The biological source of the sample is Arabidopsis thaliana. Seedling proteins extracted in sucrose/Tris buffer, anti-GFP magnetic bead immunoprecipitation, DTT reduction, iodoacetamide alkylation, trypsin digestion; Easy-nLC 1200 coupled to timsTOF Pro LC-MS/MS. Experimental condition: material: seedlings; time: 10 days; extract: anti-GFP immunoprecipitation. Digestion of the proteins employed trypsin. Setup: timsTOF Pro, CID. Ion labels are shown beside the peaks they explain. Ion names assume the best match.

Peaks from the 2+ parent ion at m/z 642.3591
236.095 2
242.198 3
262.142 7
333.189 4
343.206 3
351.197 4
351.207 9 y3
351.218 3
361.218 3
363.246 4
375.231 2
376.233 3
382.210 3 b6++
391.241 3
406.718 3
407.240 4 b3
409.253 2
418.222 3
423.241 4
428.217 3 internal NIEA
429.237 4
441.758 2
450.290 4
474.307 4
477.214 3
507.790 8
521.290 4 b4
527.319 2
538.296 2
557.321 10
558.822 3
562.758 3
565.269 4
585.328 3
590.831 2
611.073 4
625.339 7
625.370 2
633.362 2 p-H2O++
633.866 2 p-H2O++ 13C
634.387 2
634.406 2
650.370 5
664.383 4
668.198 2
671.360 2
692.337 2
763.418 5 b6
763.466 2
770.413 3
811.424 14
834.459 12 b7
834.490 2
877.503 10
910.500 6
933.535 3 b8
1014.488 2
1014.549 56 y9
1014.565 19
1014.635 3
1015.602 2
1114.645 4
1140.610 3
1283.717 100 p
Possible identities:
1. (cam)-IVHNIEAVFGK - 0.70
Measured neutral mass: 1282.704 Da